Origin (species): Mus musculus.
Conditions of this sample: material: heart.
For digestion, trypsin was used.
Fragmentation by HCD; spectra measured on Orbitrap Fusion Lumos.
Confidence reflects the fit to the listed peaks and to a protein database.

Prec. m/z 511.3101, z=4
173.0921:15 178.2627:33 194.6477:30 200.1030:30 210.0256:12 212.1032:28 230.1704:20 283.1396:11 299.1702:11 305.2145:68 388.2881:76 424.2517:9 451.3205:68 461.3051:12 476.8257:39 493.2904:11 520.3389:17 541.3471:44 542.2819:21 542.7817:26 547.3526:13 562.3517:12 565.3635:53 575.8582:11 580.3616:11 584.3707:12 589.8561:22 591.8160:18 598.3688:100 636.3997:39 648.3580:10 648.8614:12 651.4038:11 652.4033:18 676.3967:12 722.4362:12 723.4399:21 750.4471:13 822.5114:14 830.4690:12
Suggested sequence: SK[TMTpro]K[TMTpro]ENPNANK[TMTpro]
Match confidence: 99%
Other possibilities: -
Formula: C70[13C]21H155N19[15N]6O26; Calculated mass: 2041.2102 Da; Precursor mass error: +0.5 ppm; Matched intensity: 59%; Backbone bonds with an ion: 9 of 9; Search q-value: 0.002; Source protein: Myosin-6 (Myh6, Q02566); Organism: Mus musculus
Ion assignments: 212.1032: internal-NP, 283.1396: internal-PNA, 305.2145: whole tag, 424.2517: y5++, 451.3205: y1, 476.8257: b3++, 493.2904: b8+++, 520.3389: b2, 541.3471: b4++, 547.3526: y2-H2O, 562.3517: internal-K[TMTpro]E, 565.3635: y2, 589.8561: b5-NH3++, 598.3688: b5++, 636.3997: y3, 652.4033: y9+++, 676.3967: internal-K[TMTpro]EN, 750.4471: y4, 830.4690: y5-NH3